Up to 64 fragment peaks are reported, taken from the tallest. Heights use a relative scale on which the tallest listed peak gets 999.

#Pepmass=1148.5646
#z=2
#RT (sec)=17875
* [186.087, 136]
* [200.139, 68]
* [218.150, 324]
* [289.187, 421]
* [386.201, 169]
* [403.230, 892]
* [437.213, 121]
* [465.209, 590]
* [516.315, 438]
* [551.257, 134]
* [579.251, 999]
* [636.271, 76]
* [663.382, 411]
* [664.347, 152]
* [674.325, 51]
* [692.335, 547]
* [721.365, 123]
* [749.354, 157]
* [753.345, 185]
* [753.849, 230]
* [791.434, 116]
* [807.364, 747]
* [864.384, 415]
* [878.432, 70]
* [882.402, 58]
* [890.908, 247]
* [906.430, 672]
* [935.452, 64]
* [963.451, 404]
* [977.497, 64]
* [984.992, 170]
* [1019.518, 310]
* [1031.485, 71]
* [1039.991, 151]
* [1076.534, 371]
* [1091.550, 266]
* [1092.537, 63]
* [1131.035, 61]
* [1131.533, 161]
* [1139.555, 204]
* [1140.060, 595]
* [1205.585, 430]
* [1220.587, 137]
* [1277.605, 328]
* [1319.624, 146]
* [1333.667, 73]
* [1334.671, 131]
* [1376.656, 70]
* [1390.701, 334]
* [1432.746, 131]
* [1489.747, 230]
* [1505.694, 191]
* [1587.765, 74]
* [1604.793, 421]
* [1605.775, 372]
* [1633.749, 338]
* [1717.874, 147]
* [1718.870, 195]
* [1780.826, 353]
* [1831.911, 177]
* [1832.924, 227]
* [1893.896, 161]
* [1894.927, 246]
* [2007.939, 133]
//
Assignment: no confident match
Measured neutral mass: 2295.115 Da

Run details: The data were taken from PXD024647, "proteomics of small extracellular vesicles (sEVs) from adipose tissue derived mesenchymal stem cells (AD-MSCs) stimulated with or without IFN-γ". The sample is from Homo sapiens. Recorded for this sample: strain: adipose tissue-derived mesenchymal stem cells (passage 4); material: small extracellular vesicles from culture supernatant; treatment: interferon gamma pre-conditioning; medium: serum-free advanced DMEM with GlutaMAX; time: 48 h conditioning; extract: ultracentrifugation-enriched small extracellular vesicles, tryptic digest. Protein digestion was performed with trypsin. The measurements were made on Q Exactive HF.